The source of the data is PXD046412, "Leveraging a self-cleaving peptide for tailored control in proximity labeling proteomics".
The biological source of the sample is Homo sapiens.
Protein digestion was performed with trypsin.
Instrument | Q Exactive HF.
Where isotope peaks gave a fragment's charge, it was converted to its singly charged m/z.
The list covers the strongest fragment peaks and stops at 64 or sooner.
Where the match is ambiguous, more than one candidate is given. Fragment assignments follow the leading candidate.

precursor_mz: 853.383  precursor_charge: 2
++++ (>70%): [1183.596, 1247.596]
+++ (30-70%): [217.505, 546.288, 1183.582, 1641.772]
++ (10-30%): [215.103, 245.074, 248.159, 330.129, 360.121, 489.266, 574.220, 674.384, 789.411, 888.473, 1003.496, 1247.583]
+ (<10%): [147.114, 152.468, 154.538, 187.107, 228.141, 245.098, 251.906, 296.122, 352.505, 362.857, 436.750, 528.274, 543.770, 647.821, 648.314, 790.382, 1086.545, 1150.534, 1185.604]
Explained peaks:
ion	m/z
y1 +K	147.114
y2 +T	248.159
y5 +PGS	489.266
y6 +G	546.288
y7 +K	674.384
y8 +D	789.411
y9 +V	888.473
y10 +D	1003.496
y11 +M[Oxidation]	1150.534
y12 +P	1247.596
b2 +VD	215.103
b3 +D	330.129
y6-18	528.274
y11-64	1086.545
y12-64	1183.596
a2	187.107
int. PM[Oxidation]D	360.121
int. PM[Oxidation]DVD	574.220
Match: VDDEPM[Oxidation]DVDKGPGSTK, probability 99%
PTMs: oxidation on M6
Molecular formula: C69H112N18O30S
Bonds covered: 12 of 15
Protein: Protein Red (IK, Q13123)
Species: Homo sapiens
Observed mass: 1704.751 Da